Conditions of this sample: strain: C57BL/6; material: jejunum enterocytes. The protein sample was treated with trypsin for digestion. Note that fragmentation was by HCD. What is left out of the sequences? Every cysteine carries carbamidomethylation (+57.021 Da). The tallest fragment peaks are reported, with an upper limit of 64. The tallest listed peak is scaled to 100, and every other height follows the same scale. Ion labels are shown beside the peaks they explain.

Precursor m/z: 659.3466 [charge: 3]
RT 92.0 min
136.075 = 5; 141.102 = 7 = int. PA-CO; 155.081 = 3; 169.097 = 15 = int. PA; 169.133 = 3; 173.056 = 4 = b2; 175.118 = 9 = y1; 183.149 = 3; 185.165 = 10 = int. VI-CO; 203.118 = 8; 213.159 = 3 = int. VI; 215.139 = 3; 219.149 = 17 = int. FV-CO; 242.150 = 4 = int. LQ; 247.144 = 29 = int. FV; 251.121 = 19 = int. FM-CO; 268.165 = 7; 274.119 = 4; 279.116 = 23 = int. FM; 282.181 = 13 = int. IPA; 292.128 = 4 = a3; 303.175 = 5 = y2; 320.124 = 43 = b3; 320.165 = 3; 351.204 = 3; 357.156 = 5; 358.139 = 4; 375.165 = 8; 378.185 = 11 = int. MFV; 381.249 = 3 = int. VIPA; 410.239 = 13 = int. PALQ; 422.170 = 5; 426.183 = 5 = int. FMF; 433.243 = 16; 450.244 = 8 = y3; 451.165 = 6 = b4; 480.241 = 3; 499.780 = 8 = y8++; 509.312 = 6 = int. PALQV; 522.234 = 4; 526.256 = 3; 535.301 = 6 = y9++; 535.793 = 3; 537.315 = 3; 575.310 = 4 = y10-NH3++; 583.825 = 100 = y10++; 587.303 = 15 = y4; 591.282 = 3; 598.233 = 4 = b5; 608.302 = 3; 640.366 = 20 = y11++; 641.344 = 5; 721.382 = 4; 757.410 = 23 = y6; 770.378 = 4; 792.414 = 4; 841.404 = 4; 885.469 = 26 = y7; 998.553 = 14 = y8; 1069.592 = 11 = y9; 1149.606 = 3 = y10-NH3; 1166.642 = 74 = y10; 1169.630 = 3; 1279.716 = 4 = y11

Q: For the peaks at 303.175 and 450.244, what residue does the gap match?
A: The gap amounts to 147.069; the matching residue is phenylalanine (F) at residue mass 147.068.

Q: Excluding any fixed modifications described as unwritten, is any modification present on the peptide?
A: No, none to report.

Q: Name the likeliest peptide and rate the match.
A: GDFMFVIPALQVAHFQR - very high

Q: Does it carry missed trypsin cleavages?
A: Missed cleavages: none.

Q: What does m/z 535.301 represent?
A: m/z 535.301 is y9++: the last 9 residues (ALQVAHFQR), charge 2+.

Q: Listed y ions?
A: y1, y2, y3, y4, y6, y7, y8, y9, y10 and y11.

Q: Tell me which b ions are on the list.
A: b2, b3, b4 and b5.